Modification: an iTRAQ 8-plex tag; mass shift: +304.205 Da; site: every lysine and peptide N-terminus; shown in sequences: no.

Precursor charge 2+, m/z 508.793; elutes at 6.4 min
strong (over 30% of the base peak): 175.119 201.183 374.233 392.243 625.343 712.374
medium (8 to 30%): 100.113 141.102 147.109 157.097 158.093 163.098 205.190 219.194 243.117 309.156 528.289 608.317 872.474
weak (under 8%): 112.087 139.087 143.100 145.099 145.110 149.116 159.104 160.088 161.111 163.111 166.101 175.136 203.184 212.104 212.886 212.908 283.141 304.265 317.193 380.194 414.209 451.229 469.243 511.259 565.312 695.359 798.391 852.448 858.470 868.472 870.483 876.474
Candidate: SPPNAAR
Estimated confidence: probable
Modifications: only the fixed ones; Share of listed intensity explained: 41%; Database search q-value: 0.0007; Measured neutral mass: 1015.571 Da; Order not fixed by the main ion series: P3-N4
Interpreted peaks: 175.119 y1, 317.193 y3, 528.289 y5, 625.343 y6, 392.243 b1, 158.093 y1-NH3, 414.209 y4-NH3, 511.259 y5-NH3, 608.317 y6-NH3, 283.141 int PNA, 309.156 int PPN, 380.194 int PPNA, 451.229 int PPNAA, 112.087 imm(R-NH3)

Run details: The material is from Acanthochromis polyacanthus. The peptides come from proteins digested with trypsin. Spectra were acquired on Q Exactive HF.